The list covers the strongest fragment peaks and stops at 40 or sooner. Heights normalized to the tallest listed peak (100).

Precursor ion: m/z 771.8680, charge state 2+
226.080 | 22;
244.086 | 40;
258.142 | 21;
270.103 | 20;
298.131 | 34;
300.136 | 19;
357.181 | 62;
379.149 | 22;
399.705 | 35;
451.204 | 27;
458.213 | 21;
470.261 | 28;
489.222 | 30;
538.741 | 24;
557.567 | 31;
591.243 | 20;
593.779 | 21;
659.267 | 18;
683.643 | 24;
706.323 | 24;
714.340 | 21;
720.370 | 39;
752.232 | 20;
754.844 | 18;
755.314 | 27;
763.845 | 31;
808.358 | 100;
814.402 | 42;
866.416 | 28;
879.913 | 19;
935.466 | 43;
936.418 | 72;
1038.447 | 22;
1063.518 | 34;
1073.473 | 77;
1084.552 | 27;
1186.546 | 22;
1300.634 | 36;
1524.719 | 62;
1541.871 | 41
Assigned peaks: 808.36 -> y(7); 936.42 -> y(8); 1073.47 -> y(9); 1186.55 -> y(10); 593.78 -> y(10)++; 357.18 -> b(3); 470.26 -> b(4); 866.42 -> b(7); 226.08 -> b(2)-H2O; 489.22 -> b(8)-NH3++
Suggested sequence: DQLIHQMQEGTSR
Certainty: 90%
Modified residues: none
Mass error: -2.7 ppm
Intensity explained: 35%
From protein: Tektin-5 (Tekt5, G5E8A8)

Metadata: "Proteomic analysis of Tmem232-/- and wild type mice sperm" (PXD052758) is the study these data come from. Biological source: Mus musculus. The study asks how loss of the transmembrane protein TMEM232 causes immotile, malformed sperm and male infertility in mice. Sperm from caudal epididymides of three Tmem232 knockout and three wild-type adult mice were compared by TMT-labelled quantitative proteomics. Conditions of this sample: material: sperm from caudal epididymis; time: 8 weeks old; multiplexed genotypes: Tmem232 knockout and wild type. Digest: trypsin. Acquisition was done on timsTOF Pro. These are deconvoluted peaks, so an ion of higher charge, the precursor included, can appear at its 1+ m/z.